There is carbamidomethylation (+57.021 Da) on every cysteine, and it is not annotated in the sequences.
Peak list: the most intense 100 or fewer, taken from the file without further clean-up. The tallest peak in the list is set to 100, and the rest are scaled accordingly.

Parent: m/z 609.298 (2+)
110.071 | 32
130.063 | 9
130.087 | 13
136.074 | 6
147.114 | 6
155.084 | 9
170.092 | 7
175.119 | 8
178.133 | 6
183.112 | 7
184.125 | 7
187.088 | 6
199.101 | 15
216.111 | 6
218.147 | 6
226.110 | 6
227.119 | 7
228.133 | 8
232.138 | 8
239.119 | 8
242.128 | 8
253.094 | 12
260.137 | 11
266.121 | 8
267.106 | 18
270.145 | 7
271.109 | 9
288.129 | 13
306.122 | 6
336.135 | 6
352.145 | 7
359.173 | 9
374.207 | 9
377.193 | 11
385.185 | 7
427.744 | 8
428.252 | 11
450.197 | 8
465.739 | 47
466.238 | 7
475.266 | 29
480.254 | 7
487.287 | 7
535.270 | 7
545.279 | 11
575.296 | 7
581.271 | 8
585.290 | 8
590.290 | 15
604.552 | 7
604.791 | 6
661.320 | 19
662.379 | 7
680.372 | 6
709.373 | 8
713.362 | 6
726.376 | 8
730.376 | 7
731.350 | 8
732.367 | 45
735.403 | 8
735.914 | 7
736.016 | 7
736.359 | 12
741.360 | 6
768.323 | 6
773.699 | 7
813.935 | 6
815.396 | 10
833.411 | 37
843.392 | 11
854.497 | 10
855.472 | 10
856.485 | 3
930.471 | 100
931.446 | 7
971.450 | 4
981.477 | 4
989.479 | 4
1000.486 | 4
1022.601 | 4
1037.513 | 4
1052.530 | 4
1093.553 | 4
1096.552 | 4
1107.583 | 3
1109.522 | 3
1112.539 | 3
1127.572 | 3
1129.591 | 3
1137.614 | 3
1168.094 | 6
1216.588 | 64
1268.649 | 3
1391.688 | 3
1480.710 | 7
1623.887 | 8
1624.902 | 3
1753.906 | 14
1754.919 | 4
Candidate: WTPTAADTAAGR
Posterior probability: 99%
Modifications: none
Elemental formula: C52H80N16O18
Monoisotopic mass: 1216.5836 Da
Intensity explained: 36%
Backbone bonds with an ion: 9 of 11
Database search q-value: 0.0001
Matched peaks:
175.12	y1
232.14	y2
260.14	a2
270.15	internal-PTA
288.13	b2
374.21	y4
385.19	b3
465.74	y10(2+)
466.24	y10(2+)+i
475.27	y5
590.29	y6
661.32	y7
732.37	y8
815.40	y9-H2O
833.41	y9
930.47	y10

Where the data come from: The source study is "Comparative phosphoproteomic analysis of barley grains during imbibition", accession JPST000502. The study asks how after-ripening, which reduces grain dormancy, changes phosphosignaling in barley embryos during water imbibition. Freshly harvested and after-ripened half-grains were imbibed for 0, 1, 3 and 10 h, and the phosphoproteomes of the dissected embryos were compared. Embryos from imbibed half-grains were extracted in 8 M urea, digested with Lys-C and trypsin, and SDB-XC desalted. Phosphopeptides were enriched by HAMMOC titania tips and analysed by LC-MS/MS on a TripleTOF 5600. The digesting enzyme was trypsin. Instrument for these spectra: TripleTOF 5600.